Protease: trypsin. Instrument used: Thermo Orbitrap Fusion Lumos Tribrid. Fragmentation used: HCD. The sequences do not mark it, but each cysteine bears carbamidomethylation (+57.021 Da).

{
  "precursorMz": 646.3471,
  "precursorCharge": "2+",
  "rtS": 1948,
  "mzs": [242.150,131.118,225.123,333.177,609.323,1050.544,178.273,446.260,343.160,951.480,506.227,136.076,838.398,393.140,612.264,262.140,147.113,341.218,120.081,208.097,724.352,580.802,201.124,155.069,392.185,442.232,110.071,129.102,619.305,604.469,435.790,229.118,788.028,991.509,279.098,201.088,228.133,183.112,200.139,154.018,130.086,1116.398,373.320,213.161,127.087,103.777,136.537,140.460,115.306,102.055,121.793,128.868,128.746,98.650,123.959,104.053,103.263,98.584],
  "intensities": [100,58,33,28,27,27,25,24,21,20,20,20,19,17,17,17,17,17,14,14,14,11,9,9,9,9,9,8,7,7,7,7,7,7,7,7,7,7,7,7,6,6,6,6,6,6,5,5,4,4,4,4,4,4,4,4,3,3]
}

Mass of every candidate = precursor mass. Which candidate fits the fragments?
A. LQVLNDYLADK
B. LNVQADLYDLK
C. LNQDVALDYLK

LQVLNDYLADK (A).

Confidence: near certain, 99%
Peak labels:
242.150,b2
225.123,b2-NH3
333.177,y3
609.323,y5
1050.544,y9
446.260,y4
343.160,internal-LND
951.480,y8
506.227,internal-LNDY
136.076,Imm-Y
838.398,y7
393.140,internal-NDY
262.140,y2
147.113,y1
341.218,b3
724.352,y6
580.802,y10-H2O 2+
392.185,internal-DYL
442.232,internal-VLND
129.102,y1-H2O
279.098,internal-DY
228.133,internal-QV
200.139,internal-QV-CO
130.086,y1-NH3
213.161,internal-VL